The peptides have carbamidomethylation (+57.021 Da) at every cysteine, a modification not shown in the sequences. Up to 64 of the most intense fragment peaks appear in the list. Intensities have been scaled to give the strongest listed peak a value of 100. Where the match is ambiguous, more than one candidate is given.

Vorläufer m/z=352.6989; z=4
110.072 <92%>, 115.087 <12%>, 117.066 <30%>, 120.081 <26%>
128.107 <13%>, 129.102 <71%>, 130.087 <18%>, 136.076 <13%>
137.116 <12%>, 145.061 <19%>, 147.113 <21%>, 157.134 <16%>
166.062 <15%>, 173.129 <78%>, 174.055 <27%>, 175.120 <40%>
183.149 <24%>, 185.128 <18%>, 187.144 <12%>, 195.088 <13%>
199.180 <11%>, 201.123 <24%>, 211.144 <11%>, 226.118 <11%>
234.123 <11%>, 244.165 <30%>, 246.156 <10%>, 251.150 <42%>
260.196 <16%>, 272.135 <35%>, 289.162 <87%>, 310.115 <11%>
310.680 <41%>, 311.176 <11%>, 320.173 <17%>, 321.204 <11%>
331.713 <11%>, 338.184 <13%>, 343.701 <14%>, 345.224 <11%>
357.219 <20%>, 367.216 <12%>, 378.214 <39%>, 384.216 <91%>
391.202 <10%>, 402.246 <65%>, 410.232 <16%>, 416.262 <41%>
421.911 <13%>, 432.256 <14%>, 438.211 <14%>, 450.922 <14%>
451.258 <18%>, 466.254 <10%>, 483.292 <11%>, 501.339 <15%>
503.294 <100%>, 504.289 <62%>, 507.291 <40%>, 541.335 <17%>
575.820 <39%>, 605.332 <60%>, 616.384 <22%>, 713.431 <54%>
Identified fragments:
ion	m/z
y1+	175.12
y2+	289.16
y3+	402.25
y4+	503.29
y5+	616.38
y6+	713.43
y6++	357.22
y9++	507.29
y10++	575.82
y10+++	384.22
y11+++	421.91
y12+++	450.92
b2+	145.06
y2-NH3+	272.14
a2+	117.07
internal SL-CO	173.13
internal PL-CO	183.15
internal HG	195.09
internal SL	201.12
internal PL	211.14
internal LH	251.15
internal HGD	310.12
internal SLH-H2O	320.17
internal SLH	338.18
internal HGDK	438.21
imm(H)	110.07
y12+++ M+1	451.26
Candidates:
1. GSLHGDKPLTINR - high
Precursor error: +2.5 ppm
Protein: Pro-interleukin-16 (IL16, Q14005)
Location: 1253-1265
Organism: Homo sapiens
Observed mass: 1406.766 Da
Order not fixed by the main ion series: G5-K7

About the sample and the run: The sample under study is from Homo sapiens. The protein sample was treated with trypsin for digestion. Frag. method: HCD.